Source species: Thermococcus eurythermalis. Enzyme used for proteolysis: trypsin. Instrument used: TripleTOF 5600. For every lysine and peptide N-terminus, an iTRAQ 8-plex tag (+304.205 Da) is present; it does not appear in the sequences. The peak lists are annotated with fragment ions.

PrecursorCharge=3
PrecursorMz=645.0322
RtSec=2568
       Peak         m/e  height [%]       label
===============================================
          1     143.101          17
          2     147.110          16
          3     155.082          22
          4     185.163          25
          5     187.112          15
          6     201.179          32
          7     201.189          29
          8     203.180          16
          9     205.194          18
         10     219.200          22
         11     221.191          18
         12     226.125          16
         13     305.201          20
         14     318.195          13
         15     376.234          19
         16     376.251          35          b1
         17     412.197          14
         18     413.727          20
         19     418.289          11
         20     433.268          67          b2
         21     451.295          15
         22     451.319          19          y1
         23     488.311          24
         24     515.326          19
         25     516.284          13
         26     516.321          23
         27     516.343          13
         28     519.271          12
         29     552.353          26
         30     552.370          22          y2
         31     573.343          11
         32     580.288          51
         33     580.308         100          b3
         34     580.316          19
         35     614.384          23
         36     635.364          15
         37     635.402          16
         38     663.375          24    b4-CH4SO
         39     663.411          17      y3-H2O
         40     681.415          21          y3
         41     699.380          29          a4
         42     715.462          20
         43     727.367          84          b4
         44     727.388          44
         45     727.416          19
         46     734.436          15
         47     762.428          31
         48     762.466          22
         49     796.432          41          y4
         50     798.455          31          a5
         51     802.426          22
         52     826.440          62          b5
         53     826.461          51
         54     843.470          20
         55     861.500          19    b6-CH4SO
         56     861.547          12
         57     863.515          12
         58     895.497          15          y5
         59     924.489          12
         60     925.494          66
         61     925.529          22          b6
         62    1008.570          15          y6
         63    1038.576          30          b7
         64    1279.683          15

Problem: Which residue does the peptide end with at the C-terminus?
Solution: K, lysine.

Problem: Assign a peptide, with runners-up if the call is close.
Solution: AGM(+15.99)FVVLVDETK - near certain, 99%

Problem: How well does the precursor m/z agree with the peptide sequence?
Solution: Calculated m/z 645.0357 implies an error of -5.4 ppm.

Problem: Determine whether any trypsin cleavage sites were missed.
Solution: Count: 0.

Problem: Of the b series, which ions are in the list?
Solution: b1, b2, b3, b4, b5, b6 and b7.

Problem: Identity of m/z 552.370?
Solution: The peak at m/z 552.370 is the ion y2, which here means the last 2 residues (TK), charge 1+.